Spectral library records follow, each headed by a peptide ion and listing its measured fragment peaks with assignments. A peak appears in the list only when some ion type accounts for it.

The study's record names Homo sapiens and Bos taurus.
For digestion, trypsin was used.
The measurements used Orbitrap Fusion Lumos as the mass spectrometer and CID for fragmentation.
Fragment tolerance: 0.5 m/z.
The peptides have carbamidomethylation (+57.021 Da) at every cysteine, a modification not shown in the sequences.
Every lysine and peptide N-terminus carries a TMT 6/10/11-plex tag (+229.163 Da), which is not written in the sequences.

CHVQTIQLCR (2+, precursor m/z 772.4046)
390.13 13 b1
430.20 14 y3-H2O
527.26 23 b2
598.30 36 a3
626.25 20 b3
737.16 11 b4-NH3
754.29 100 b4
763.17 23 precursor-H2O²⁺
790.50 15 y6
918.34 26 y7
968.38 11 b6
1017.39 17 y8
1154.40 16 y9
Confidence in the match: very high

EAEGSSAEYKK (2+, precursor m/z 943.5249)
331.21 25 a1
359.11 49 b1
376.20 36 y1
430.14 23 b2
559.23 61 b3
616.19 23 b4
664.28 45 y8²⁺
703.28 24 b5
733.41 54 y2
734.51 22 y2 isotope
764.31 68 y10²⁺
790.28 21 b6
843.31 26 b7-H2O
861.39 27 b7
879.45 21 y3-NH3
896.47 100 y3
897.45 37 y3 isotope
934.47 34 precursor-H2O²⁺
990.35 59 b8
991.32 35 b8 isotope
1025.46 39 y4
1096.48 31 y5
1153.31 37 b9
1183.46 35 y6
1184.53 30 y6 isotope
1327.57 84 y8
1328.58 59 y8 isotope
1456.56 27 y9
1510.55 25 b10
1511.57 22 b10 isotope
1527.60 54 y10
1528.56 52 y10 isotope
Confidence in the match: very high